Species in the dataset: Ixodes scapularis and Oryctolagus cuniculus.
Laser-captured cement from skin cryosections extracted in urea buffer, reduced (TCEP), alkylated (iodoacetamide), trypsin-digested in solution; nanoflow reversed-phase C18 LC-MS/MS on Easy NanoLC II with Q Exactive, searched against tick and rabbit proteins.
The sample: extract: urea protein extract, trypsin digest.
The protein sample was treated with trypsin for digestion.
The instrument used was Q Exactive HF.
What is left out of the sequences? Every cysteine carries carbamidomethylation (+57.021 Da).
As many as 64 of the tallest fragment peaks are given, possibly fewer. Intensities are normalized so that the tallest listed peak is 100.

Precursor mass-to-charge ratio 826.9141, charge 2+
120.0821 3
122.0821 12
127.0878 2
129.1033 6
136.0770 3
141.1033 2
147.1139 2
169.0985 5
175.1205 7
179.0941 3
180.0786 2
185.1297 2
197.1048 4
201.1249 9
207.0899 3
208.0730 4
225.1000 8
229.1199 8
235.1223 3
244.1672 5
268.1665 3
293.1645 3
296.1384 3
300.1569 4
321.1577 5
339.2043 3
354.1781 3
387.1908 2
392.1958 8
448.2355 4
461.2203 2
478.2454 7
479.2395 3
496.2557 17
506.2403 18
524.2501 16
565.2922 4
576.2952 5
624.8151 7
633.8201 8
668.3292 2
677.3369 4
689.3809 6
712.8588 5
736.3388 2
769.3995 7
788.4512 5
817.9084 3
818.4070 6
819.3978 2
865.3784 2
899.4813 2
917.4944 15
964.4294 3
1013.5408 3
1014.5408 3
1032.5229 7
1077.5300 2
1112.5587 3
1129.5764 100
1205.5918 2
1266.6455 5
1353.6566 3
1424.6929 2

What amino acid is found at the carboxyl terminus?
R, that is, arginine.

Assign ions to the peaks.
- y1 +R, 175.1205
- y3 +CL, 448.2355
- y4 +Q, 576.2952
- y5 +L, 689.3809
- y6 +V, 788.4512
- y7 +E, 917.4944
- y8 +D, 1032.5229
- y9 +P, 1129.5764
- y9++, 565.2922
- y10 +H, 1266.6455
- y10++, 633.8201
- y11 +S, 1353.6566
- y11++, 677.3369
- y12 +A, 1424.6929
- y12++, 712.8588
- y13++ +L, 769.3995
- b2 +DL, 229.1199
- b3 +A, 300.1569
- b4 +S, 387.1908
- b5 +H, 524.2501
- b7 +PD, 736.3388
- b8 +E, 865.3784
- b10 +VL, 1077.5300
- b11 +Q, 1205.5918
- y7-H2O, 899.4813
- y9-NH3, 1112.5587
- y10-H2O++, 624.8151
- y11-H2O++, 668.3292
- b5-H2O, 506.2403
- a2, 201.1249
- a5, 496.2557
- precursor-H2O++, 817.9084
- precursor-NH3++, 818.4070
- int(LA), 185.1297
- int(SH-CO), 197.1048
- int(SH-H2O), 207.0899
- int(SH), 225.1000
- int(HP), 235.1223
- int(ASH), 296.1384

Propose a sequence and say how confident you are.
  DLASHPDEVLQCLR - high

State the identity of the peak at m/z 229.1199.
The annotation at m/z 229.1199 is b2, which stands for the first 2 residues (DL), charge 1+.

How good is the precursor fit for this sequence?
A theoretical m/z of 826.9067 puts the error at +9.0 ppm.

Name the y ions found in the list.
y1, y3, y4, y5, y6, y7, y8, y9, y10, y11, y12 and y13.

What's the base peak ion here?
The peak at m/z 1129.5764 is the ion y9, which here means the last 9 residues (PDEVLQCLR), charge 1+.